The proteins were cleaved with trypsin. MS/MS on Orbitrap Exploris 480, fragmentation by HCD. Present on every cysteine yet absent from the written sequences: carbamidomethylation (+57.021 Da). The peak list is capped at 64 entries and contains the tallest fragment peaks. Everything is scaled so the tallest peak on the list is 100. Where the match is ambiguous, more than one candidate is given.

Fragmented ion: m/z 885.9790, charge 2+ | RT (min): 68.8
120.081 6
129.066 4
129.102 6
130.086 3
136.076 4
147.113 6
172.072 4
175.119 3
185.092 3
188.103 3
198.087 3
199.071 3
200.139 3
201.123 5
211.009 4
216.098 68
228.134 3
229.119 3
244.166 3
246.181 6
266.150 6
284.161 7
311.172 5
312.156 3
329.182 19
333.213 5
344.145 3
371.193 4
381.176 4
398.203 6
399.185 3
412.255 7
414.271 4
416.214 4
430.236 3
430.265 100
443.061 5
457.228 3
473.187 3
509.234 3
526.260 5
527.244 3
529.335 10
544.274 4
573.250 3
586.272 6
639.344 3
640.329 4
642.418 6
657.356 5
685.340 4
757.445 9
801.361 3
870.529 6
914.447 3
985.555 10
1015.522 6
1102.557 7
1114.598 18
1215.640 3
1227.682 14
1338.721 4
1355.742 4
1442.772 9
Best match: TNLSQLEDIDLVPSVK
Estimated probability: 0.99
Modified residues: none | Formula: C77H131N19O28 | Error: +1.3 ppm | Share of listed intensity explained: 83% | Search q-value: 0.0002 | Observed mass: 1769.943 Da | Order not fixed by the main ion series: T1-N2
Fragment annotation: {"y1": 147.113, "y2": 246.181, "y3": 333.213, "y4": 430.265, "y5": 529.335, "y6": 642.418, "y7": 757.445, "y8": 870.529, "y9": 985.555, "y10": 1114.598, "y11": 1227.682, "y12": 1355.742, "y13": 1442.772, "b2": 216.098, "b3": 329.182, "b4": 416.214, "b5": 544.274, "b6": 657.356, "y1-H2O": 129.102, "y1-NH3": 130.086, "y4-H2O": 412.255, "y12-NH3": 1338.721, "b2-H2O": 198.087, "b2-NH3": 199.071, "b3-H2O": 311.172, "b3-NH3": 312.156, "b4-H2O": 398.203, "b4-NH3": 399.185, "b5-H2O": 526.260, "b5-NH3": 527.244, "b6-H2O": 639.344, "b6-NH3": 640.329, "a2": 188.103, "internal PS": 185.092, "internal NL-CO": 200.139, "internal LS": 201.123, "internal NL": 228.134, "internal DI": 229.119, "internal VPS-H2O": 266.150, "internal VPS": 284.161, "internal DID": 344.145, "internal QLE": 371.193, "internal DIDL": 457.228, "internal EDID": 473.187}